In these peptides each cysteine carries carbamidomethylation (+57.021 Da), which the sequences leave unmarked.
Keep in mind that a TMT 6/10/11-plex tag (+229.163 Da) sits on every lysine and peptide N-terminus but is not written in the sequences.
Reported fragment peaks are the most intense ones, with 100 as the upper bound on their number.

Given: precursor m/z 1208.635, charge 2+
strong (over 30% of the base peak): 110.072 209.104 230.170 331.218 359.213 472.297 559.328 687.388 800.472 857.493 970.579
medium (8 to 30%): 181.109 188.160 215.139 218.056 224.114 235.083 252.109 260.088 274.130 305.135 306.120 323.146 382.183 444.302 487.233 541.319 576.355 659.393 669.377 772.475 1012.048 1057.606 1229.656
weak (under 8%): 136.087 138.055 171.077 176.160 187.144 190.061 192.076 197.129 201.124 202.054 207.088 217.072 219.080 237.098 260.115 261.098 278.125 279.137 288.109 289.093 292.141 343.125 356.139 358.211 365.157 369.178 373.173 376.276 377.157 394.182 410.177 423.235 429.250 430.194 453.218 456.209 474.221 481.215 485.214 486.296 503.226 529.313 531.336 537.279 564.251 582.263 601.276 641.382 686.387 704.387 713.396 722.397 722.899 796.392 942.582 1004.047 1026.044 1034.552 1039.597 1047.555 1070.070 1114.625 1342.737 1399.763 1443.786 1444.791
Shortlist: {"EISQLGISGDITLTSANHAM(+15.99)I": 0.99}
Molecular formula: C100[13C]4H175N26[15N]O36S
Matched intensity: 73%
Bond coverage: 15 of 20
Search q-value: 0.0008
Organism: Mus musculus
Precursor neutral mass: 2415.255 Da
Residues whose order the peaks leave open: L13-A16, H18-A19, M20-I21
Ion assignments: 279.137 is y2 +M(+15.99)I | 487.233 is y4 +HA | 601.276 is y5 +N | 359.213 is b1 +E | 472.297 is b2 +I | 559.328 is b3 +S | 687.388 is b4 +Q | 800.472 is b5 +L | 857.493 is b6 +G | 970.579 is b7 +I | 1057.606 is b8 +S | 1114.625 is b9 +G | 1229.656 is b10 +D | 1342.737 is b11 +I | 1443.786 is b12 +T | 215.139 is y2-CH4SO | 423.235 is y4-CH4SO | 537.279 is y5-CH4SO | 796.392 is y8-CH4SO | 541.319 is b3-H2O | 669.377 is b4-H2O | 1039.597 is b8-H2O | 331.218 is a1 | 444.302 is a2 | 531.336 is a3 | 659.393 is a4 | 772.475 is a5 | 942.582 is a7 | 181.109 is internal HA-CO | 201.124 is internal IS | 209.104 is internal HA | 219.080 is internal AM(+15.99) | 224.114 is internal NH-CO | 252.109 is internal NH | 260.088 is internal SGD | 323.146 is internal ANH | 356.139 is internal HAM(+15.99) | 373.173 is internal ISGD | 394.182 is internal ANHA | 410.177 is internal SANH | 110.072 is imm(H) | 230.170 is tag ion | 1444.791 is b12 iso1

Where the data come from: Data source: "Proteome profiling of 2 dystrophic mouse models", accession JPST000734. The biological source of the sample is Mus musculus. Conditions of this sample: strain: C57BL/6 background; material: tibialis anterior muscle; health: mixed: healthy and Duchenne muscular dystrophy models; time: 80 weeks of age; multiplexed genotypes: wild type, mdx, mdx52 (3 mice each); fraction: IEF fraction 30. Proteins were proteolysed with trypsin. The instrument in this experiment was Q Exactive; ions were fragmented by HCD.